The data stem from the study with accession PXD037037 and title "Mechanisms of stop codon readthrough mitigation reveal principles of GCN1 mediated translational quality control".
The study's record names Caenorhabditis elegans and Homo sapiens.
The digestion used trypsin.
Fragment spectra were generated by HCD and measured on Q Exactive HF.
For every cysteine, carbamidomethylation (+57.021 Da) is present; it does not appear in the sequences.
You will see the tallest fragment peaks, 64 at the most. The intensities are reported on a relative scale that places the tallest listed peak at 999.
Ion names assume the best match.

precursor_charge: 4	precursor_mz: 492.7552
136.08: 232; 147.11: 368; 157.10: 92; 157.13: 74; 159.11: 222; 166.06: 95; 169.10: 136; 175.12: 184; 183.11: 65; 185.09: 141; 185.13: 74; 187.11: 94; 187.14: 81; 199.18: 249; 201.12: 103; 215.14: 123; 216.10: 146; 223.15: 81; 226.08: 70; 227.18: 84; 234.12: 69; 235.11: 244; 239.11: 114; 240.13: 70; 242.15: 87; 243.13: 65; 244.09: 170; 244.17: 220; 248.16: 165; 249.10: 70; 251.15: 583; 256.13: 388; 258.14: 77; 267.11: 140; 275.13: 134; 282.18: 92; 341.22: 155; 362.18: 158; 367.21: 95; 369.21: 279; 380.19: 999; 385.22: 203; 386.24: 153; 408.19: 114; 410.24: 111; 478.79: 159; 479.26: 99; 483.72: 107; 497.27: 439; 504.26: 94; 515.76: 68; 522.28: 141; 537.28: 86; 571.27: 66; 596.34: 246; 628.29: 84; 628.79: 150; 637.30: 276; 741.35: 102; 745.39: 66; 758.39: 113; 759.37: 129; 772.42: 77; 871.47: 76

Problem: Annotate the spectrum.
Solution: 147.11 -> y1 | 248.16 -> y2 | 385.22 -> y3 | 522.28 -> y4 | 772.42 -> y6 | 258.14 -> y6(3+) | 515.76 -> y8(2+) | 637.30 -> y10(2+) | 185.09 -> b2 | 256.13 -> b3 | 369.21 -> b4 | 497.27 -> b5 | 596.34 -> b6 | 367.21 -> y3-18 | 504.26 -> y4-18 | 571.27 -> y9-18(2+) | 628.29 -> y10-18(2+) | 628.79 -> y10-17(2+) | 479.26 -> b5-18 | 157.10 -> a2 | 341.22 -> a4 | 282.18 -> int(PAL) | 362.18 -> int(EHL-18) | 380.19 -> int(EHL) | 410.24 -> int(PALQ)

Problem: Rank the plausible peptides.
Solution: SPALQVVNEEEHLHHTK [99%]

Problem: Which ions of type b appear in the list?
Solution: b2, b3, b4, b5 and b6.

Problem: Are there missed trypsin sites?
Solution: None present.